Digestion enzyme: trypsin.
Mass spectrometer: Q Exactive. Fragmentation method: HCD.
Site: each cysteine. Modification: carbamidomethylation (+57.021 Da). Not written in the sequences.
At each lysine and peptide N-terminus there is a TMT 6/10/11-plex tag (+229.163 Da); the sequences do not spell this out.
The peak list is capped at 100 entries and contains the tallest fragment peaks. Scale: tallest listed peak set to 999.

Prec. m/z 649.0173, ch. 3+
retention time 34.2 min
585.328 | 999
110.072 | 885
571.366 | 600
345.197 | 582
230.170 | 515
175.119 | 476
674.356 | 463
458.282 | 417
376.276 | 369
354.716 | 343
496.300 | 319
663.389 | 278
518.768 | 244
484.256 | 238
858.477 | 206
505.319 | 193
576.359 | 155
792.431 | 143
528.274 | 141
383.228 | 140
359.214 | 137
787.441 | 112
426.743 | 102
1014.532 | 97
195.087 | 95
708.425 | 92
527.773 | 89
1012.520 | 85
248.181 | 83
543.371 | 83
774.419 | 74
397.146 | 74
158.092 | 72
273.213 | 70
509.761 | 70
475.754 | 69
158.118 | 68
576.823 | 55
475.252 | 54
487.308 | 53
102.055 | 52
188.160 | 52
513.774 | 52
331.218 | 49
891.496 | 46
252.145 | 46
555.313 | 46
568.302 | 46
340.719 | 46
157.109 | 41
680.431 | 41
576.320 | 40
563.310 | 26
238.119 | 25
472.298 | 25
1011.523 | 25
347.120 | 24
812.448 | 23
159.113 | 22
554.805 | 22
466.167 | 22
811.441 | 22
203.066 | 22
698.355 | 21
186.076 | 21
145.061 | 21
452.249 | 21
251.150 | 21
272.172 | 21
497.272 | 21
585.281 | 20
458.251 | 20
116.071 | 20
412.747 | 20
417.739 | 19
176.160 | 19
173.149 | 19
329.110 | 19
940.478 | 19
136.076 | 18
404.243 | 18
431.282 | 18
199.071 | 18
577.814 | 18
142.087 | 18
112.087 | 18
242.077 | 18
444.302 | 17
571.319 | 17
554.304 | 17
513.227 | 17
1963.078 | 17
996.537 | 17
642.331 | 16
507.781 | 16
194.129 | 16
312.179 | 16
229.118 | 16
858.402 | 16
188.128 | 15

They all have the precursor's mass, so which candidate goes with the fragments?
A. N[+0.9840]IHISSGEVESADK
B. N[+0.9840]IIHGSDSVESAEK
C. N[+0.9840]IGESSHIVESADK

B, i.e. N[+0.9840]IIHGSDSVESAEK. Matching the b and y ions to the spectrum gives 5 for A, 15 for B and 3 for C.

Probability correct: 99%
Explained peaks: imm(H) (110.072); b_3 (571.366); b_1 (345.197); intact tag (230.170); b_2 (458.282); y_1 (376.276); b_4^2 (354.716); y_4 (663.389); b_8-18^2 (518.768); b_7^2 (484.256); y_2 (505.319); y_3 (576.359); y_5 (792.431); b_5^2 (383.228); b_6^2 (426.743); HG internal (195.087); b_4 (708.425); b_8^2 (527.773); a_3 (543.371); y_5-18 (774.419); HGSD internal (397.146); b_7-18^2 (475.252); y_2-18 (487.308); imm(E) (102.055); y_6 (891.496); b_9-18^2 (568.302); a_4 (680.431); GSDS internal (347.120); SD internal (203.066); GS internal (145.061); IH internal (251.150); b_6-18^2 (417.739); VE internal (229.118)